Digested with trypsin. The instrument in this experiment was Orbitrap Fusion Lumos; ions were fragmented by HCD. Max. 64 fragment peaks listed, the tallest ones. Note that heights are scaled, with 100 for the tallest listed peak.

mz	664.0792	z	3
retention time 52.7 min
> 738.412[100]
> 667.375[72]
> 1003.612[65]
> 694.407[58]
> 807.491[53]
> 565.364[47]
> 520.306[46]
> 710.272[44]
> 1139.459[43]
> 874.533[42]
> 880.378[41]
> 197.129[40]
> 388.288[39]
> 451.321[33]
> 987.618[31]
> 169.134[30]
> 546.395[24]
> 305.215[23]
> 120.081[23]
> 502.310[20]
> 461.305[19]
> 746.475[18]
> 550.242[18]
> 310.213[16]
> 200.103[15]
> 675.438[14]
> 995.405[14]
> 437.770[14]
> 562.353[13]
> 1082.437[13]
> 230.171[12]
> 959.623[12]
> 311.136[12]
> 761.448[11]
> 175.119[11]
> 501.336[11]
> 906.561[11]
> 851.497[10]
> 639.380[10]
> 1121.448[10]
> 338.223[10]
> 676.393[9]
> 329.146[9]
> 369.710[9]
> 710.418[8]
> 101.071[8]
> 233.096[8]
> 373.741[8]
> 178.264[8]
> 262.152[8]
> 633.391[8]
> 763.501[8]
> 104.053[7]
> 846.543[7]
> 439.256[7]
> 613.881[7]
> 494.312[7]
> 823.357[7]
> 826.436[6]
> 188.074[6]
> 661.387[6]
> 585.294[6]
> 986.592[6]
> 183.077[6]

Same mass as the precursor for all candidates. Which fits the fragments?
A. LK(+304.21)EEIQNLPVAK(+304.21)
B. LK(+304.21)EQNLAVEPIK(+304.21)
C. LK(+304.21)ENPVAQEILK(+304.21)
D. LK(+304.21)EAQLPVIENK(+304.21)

LK(+304.21)EAQLPVIENK(+304.21), choice D.

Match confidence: very high, 99%
Peak assignments: y1 +K(+304.21) (451.321); y2 +N (565.364); y3 +E (694.407); y4 +I (807.491); y5 +V (906.561); y6 +P (1003.612); y6²⁺ (502.310); b2 +LK(+304.21) (546.395); b3 +E (675.438); b3²⁺ (338.223); b4 +A (746.475); b4²⁺ (373.741); b5 +Q (874.533); b5²⁺ (437.770); b6 +L (987.618); b6²⁺ (494.312); y3-H2O (676.393); y6-NH3 (986.592); y8-H2O²⁺ (613.881); b11-H2O²⁺ (761.448); a5 (846.543); a6 (959.623); int LPV (310.213); int EAQ-H2O (311.136); int EAQ (329.146); int PVIE (439.256); int K(+304.21)EA (633.391); immonium Q (101.071); intact tag (305.215)